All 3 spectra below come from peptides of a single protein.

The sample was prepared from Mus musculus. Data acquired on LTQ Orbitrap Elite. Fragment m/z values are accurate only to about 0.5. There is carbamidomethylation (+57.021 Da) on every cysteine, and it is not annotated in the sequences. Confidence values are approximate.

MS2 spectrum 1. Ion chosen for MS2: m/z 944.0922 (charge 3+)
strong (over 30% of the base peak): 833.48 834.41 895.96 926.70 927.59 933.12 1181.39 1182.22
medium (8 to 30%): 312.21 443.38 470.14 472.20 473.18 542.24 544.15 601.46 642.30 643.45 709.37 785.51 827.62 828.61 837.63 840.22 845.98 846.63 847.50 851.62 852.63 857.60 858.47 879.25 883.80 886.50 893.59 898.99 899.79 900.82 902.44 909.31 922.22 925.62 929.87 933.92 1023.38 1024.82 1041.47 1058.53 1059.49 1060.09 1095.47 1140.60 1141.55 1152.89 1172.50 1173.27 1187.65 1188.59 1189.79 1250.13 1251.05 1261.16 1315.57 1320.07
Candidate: FNAHGDANTIVCNTKEDGTWGTEHR
Certainty: high
Lower-ranked matches: nothing close
Assignments: 312.21 is y2; 470.14 is b4; 473.18 is y12+++; 542.24 is y4; 642.30 is b6; 785.51 is y6; 833.48 is y22+++; 845.98 is y14++; 886.50 is y7; 1041.47 is b10 or y9-NH3; 1058.53 is y9; 1059.49 is y18++; 1095.47 is y19++; 1140.60 is b11; 1152.89 is y20++; 1181.39 is y21++; 1187.65 is y10; 1188.59 is y10 M+1; 1315.57 is y11

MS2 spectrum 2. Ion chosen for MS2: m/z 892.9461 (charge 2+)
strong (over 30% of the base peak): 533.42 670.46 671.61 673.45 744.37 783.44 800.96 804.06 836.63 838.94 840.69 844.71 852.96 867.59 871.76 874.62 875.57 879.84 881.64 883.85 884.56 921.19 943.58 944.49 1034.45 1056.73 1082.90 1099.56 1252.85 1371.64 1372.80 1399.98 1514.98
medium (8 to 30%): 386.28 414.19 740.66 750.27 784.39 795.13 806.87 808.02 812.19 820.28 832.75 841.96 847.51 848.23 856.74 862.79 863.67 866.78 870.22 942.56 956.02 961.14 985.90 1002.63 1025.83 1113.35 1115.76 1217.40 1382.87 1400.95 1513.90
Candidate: LGKDSNNLCLHFNPR
Certainty: high
Lower-ranked matches: nothing close
Assignments: 386.28 is y3; 414.19 is b4; 533.42 is y4; 670.46 is y5; 783.44 is y6; 784.39 is y6 M+1; 808.02 is y13++; 836.63 is y14++; 883.85 is precursor-H2O++; 943.58 is y7; 944.49 is y7 M+1; 1002.63 is b9; 1056.73 is y8; 1115.76 is b10; 1252.85 is b11; 1371.64 is y11; 1372.80 is y11 M+1; 1382.87 is b12-NH3; 1399.98 is b12; 1400.95 is b12 M+1; 1513.90 is b13

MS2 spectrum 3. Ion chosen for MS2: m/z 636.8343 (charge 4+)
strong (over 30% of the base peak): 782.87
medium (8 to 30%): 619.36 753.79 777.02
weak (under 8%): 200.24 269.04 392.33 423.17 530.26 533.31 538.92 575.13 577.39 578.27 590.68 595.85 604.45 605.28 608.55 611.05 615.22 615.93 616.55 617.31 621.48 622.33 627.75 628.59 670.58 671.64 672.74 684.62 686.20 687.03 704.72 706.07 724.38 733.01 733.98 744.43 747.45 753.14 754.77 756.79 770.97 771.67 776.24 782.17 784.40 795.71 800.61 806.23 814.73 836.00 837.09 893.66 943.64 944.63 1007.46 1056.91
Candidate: AKSFVLNLGKDSNNLCLHFNPR
Certainty: high
Lower-ranked matches: nothing close
Assignments: 686.20 is y11++; 704.72 is y18+++; 753.79 is y19+++; 782.87 is y20+++; 943.64 is y7; 944.63 is y7 M+1

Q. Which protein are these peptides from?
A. Galectin-1 (Lgals1, P16045).

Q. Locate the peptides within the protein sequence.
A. AKSFVLNLGKDSNNLCLHFNPR (28-49), LGKDSNNLCLHFNPR (35-49), FNAHGDANTIVCNTKEDGTWGTEHR (50-74).

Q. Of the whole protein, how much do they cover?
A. The peptides include 47 of the 135 residues of the protein (35%).